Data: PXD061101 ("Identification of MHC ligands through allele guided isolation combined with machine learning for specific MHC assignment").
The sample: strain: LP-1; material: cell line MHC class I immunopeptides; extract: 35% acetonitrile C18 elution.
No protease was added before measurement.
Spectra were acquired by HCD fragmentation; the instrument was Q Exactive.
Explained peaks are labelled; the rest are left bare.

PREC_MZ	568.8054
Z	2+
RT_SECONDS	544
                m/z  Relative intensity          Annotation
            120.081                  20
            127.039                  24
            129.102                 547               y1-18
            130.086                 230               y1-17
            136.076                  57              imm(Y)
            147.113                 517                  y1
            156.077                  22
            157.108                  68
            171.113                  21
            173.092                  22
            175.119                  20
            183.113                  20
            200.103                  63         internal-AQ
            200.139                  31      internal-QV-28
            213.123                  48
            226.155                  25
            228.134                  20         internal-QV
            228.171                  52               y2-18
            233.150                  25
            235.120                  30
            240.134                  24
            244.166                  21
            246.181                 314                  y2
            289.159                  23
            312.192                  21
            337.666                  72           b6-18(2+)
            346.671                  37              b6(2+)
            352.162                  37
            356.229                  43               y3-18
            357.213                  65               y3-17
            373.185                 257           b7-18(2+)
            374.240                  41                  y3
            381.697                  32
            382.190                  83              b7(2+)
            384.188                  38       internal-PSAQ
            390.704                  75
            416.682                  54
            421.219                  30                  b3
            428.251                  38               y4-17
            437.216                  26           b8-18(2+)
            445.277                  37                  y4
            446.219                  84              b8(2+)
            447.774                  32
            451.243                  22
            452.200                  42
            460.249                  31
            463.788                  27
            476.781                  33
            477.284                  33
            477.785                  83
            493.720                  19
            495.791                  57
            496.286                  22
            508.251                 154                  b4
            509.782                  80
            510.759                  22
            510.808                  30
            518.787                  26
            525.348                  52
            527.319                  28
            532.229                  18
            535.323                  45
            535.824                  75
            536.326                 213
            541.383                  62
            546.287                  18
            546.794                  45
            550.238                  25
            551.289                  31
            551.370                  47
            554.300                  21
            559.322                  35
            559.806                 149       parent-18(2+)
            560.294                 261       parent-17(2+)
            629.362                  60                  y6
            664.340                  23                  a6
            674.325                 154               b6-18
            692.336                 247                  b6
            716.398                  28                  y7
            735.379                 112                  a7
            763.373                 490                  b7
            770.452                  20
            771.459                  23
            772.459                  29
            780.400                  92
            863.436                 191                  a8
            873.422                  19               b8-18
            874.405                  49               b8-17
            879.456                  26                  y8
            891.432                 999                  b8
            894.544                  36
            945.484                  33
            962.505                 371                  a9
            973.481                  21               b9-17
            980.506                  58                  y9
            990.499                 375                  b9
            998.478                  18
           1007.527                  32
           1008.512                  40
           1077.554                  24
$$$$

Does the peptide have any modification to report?
No, none.

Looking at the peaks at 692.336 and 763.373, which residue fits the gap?
Delta = 71.037; match: alanine (A) (residue mass 71.037).

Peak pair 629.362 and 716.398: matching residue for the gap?
They sit 87.036 apart, and that matches serine (S) (residue mass 87.032).

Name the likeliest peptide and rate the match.
RTYSPSAQVK
Estimated probability: 99%

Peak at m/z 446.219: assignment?
The peak at m/z 446.219 is b8(2+): the first 8 residues (RTYSPSAQ), charge 2+.

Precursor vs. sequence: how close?
Since the calculated m/z is 568.8066, the error works out to -2.0 ppm.

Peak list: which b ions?
b3, b4, b6, b7, b8 and b9.